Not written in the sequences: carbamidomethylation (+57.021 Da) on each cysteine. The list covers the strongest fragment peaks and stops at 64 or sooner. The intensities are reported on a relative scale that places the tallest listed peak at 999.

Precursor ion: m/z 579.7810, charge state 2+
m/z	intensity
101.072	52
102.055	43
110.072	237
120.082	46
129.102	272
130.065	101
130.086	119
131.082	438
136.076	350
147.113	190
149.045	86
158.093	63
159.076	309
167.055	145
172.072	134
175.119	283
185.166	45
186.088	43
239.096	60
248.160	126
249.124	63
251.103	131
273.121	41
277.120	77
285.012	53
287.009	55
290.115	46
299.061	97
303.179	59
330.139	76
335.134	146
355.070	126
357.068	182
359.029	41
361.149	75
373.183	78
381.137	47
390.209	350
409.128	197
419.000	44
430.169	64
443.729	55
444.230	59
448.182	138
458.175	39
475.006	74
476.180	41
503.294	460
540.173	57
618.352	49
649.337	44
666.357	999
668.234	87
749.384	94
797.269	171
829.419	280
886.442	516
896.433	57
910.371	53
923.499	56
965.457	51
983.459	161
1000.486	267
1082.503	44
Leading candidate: SANGYYLSQR (high, 99%)
Calculated mass: 1157.5465 Da
Cleavages seen: 8 of 9
Protein's organism: Homo sapiens
Order taken from the database: S1-A2
Ion assignments: immonium Q at 101.072; a2 at 131.082; immonium Y at 136.076; y1-NH3 at 158.093; b2 at 159.076; NG internal at 172.072; y1 at 175.119; AN internal at 186.088; b3 at 273.121; y2 at 303.179; b4 at 330.139; NGY internal at 335.134; y3-NH3 at 373.183; y3 at 390.209; y7^2 at 443.729; y7^2+i at 444.230; b5-NH3 at 476.180; y4 at 503.294; y5-NH3 at 649.337; y5 at 666.357; y6 at 829.419; y7 at 886.442; y8-NH3 at 983.459; y8 at 1000.486

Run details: Sample organism: Homo sapiens. Experimental condition: material: ejaculated spermatozoa. The protease here was trypsin. The data were collected using HCD fragmentation.